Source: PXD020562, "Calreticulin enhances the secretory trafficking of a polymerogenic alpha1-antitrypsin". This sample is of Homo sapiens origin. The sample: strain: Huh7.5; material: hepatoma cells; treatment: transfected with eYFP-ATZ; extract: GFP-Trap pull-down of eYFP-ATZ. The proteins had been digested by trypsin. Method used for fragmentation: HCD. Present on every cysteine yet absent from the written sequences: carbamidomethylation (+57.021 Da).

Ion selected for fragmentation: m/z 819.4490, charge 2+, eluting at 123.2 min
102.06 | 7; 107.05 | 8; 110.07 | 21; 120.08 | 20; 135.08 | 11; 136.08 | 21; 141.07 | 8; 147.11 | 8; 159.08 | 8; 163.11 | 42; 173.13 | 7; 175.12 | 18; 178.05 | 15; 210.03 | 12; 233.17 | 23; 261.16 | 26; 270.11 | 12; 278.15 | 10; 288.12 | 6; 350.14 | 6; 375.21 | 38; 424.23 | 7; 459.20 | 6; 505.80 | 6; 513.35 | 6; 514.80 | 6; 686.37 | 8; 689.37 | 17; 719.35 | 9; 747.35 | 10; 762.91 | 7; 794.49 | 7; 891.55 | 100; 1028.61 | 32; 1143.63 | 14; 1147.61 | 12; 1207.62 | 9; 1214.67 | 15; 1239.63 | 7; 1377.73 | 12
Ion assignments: y1 +R (175.12); y6 (794.49); y7 +P (891.55); y8 +H (1028.61); y8 2+ (514.80); y9 +D (1143.63); y10 +A (1214.67); y11 +Y (1377.73); y11 2+ (689.37); y12 2+ +F (762.91); b2 +LF (261.16); b3 +Y (424.23); b6 +ADH (747.35); a2 (233.17); a6 (719.35); internal YAD (350.14); imm(H) (110.07); imm(F) (120.08); imm(Y) (136.08)
Best match: LFYADHPFIFLVR
Confidence in the match: firm, 99%
Not ruled out: -
Elemental formula: C83H116N18O17
Monoisotopic mass: 1636.8766 Da
Error: +4.2 ppm
Intensity explained: 60%
Cleavages seen: 8 of 12
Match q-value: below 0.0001
Organism: Homo sapiens
Stretches of unproven order: F8-V12